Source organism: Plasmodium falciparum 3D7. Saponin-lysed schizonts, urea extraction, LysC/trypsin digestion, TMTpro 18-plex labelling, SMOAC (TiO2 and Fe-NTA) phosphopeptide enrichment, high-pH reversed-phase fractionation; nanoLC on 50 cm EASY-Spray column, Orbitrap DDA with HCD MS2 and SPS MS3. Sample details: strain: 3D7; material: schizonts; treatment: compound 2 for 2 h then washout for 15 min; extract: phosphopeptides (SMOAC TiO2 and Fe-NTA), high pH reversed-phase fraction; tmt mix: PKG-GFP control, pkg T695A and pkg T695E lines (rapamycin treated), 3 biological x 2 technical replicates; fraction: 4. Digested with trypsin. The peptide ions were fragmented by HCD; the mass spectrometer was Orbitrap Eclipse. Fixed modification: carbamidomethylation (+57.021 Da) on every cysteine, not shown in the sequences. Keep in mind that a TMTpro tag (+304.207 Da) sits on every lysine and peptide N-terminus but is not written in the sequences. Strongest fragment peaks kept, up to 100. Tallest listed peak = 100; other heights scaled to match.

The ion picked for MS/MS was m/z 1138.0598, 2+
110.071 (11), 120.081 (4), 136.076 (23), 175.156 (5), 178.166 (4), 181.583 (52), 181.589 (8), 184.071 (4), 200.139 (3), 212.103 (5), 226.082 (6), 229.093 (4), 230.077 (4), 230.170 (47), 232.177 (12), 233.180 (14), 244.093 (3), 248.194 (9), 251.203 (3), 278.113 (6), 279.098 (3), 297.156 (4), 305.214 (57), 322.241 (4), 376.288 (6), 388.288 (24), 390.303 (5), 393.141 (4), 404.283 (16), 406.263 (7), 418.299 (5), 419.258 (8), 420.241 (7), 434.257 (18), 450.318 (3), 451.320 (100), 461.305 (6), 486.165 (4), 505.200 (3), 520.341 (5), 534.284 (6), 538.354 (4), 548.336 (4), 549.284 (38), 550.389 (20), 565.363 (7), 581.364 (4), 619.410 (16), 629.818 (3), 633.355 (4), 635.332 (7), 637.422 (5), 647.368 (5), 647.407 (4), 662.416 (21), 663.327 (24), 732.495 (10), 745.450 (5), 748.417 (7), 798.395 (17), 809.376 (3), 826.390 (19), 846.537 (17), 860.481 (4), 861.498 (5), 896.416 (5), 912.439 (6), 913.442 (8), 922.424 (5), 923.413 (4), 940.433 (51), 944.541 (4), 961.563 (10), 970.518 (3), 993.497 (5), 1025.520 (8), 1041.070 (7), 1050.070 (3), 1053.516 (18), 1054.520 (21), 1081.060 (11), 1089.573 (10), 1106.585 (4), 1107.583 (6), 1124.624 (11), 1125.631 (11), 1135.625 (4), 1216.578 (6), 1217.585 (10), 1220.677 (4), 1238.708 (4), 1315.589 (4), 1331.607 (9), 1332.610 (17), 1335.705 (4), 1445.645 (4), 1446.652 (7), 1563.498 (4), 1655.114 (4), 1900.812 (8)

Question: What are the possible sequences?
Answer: EDNYNIYDNLS[Phospho]VK
Probability correct: 0.99

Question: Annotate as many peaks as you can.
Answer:
451.320: y1
550.389: y2
434.257: b1
549.284: b2
663.327: b3
826.390: b4
940.433: b5
1053.516: b6
1216.578: b7
1331.607: b8
1445.645: b9
619.410: y3-H3PO4
732.495: y4-H3PO4
846.537: y5-H3PO4
961.563: y6-H3PO4
1124.624: y7-H3PO4
912.439: y12-H2O^2
922.424: b5-H2O
923.413: b5-NH3
406.263: a1
635.332: a3
798.395: a4
1025.520: a6
230.077: int DN
278.113: int NY
279.098: int YD
393.141: int DNY
136.076: Imm-Y
305.214: intact tag
1054.520: b6 M+1
1125.631: y7-H3PO4 M+1
1446.652: b9 M+1

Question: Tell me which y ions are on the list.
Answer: y1 and y2.

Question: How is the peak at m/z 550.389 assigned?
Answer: The peak at m/z 550.389 is assigned to y2, which represents the last 2 residues (VK), charge 1+.

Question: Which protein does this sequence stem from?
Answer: Serine/threonine-protein phosphatase (PF3D7_0925400, Q8I2Q4), residues 85 to 97.

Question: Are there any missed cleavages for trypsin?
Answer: Missed sites: 0.